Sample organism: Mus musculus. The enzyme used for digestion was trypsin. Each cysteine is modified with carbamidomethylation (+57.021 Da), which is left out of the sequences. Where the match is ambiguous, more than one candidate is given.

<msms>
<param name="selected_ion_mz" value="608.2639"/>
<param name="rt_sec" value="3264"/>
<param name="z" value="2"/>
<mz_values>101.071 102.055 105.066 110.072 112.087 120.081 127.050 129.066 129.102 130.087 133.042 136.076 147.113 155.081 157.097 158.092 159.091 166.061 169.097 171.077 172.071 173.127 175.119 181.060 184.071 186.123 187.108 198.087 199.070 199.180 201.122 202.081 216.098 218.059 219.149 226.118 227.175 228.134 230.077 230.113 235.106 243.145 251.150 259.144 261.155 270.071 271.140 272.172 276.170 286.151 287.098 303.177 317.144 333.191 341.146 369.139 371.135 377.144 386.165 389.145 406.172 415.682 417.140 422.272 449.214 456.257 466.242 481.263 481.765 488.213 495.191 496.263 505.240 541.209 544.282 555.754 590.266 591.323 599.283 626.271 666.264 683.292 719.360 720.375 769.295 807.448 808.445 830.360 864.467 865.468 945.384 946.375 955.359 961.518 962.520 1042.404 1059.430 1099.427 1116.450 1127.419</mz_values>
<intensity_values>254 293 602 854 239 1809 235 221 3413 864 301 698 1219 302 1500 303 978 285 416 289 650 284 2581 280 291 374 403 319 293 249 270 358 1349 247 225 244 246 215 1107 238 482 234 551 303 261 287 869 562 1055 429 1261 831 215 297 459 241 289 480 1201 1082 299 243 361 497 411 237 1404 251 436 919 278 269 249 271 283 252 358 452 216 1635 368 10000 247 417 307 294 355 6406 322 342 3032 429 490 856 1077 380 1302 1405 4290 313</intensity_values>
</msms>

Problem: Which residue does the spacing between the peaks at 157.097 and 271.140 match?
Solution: A difference of 114.043 is observed; it matches asparagine (N), residue mass 114.043.

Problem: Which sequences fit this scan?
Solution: VGNDFGCYQR, almost certain, 99%

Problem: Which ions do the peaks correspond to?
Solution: y5 (683.292), y6 (830.360), y9 (1116.450), a2 (129.102), y7 (945.384), y1 (175.119), immonium F (120.081), y4 (626.271), b2 (157.097), y9-NH3 (1099.427), y3 (466.242), y8 (1059.430), int. GND (287.098), b4 (386.165), int. ND (230.077), b3 (271.140), y2 (303.177), immonium Y (136.076), int. GN (172.071), int. NDF (377.144), y2-NH3 (286.151), y3-NH3 (449.214), y8-NH3 (1042.404), y5-NH3 (666.264), int. ND-CO (202.081), y1-NH3 (158.092), immonium C(cam) (133.042), immonium Q (101.071), int. GC (218.059), y6^2 (415.682), b4-NH3 (369.139), immonium R-NH3 (112.087), a3 (243.145)

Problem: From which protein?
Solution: Uroplakin-3b (Upk3b, Q80YF6), residues 130 to 139.

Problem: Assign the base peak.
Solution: m/z: 683.292 | Ion: y5 | Description: the last 5 residues (GCYQR), charge 1+